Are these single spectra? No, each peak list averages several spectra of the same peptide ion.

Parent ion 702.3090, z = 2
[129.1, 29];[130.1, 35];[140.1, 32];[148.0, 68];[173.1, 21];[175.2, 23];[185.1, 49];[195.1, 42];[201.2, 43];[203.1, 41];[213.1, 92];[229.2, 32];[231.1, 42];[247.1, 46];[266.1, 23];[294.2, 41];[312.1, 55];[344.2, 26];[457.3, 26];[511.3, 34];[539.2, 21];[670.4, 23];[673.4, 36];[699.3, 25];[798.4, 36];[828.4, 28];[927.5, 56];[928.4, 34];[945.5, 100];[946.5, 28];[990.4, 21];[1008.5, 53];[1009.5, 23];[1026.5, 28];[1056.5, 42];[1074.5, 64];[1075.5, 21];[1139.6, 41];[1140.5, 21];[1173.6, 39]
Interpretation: ETVEGNTHTGMVE
P(correct): 0.99
Modifications: none
Formula: C56H90N16O24S
Share of listed intensity explained: 46%
Cleavages seen: 7 of 12
Order taken from the database: E1-T2, G5-T7, H8-G10
Annotation: y9 (945.5); b2-H2O (213.1); y1 (148.0); y10 (1074.5); b3-H2O (312.1); b10-H2O (1008.5); y2 (247.1); b2 (231.1); a2 (203.1); y11 (1173.6); y6 (673.4); b10 (1026.5); y9 iso1 (946.5); y10 iso1 (1075.5)

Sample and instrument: The sample was sourced from Zea mays. Ions fragmented via HCD. Fragment masses are of low resolution, good to about 0.5 m/z.